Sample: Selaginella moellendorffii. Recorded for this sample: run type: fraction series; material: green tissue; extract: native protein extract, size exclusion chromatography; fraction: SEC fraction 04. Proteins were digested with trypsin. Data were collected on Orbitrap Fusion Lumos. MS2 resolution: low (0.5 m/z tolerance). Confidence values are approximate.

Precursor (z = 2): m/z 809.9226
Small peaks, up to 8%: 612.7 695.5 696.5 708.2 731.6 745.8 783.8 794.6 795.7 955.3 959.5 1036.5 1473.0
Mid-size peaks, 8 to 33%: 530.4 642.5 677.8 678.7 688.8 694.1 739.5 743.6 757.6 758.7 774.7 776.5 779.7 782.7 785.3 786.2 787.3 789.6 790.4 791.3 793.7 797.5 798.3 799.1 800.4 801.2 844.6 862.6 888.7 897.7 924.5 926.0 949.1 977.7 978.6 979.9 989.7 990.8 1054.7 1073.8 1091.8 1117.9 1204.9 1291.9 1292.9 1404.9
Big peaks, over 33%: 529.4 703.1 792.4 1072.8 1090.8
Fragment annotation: {"y5": 529.4, "y6 +I": 642.5, "y7 +D": 757.6, "y8 +M": 888.7, "y9 +T": 989.7, "y10 +Q": 1117.9, "y11 +S": 1204.9, "y12 +S": 1291.9, "y13 +L": 1404.9, "y13++": 703.1, "b7": 731.6, "b8 +M": 862.6, "b9 +D": 977.7, "b10 +I": 1090.8, "b14": 1473.0, "b6-H2O": 612.7, "b8-H2O": 844.6, "b9-H2O": 959.5, "b10-H2O": 1072.8, "prec-H2O++": 801.2, "y5 M+1": 530.4, "b9 M+1": 978.6, "y9 M+1": 990.8, "b10 M+1": 1091.8, "y12 M+1": 1292.9}
Best match: TILSSQTMDIPEGVK (99%)
Calculated monoisotopic mass: 1617.8284 Da | Error: +1.4 ppm | Bonds covered: 10 of 14 | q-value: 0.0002 | Protein's organism: Selaginella moellendorffii | Measured neutral mass: 1617.831 Da | Stretches of unproven order: T1-I2, P11-V14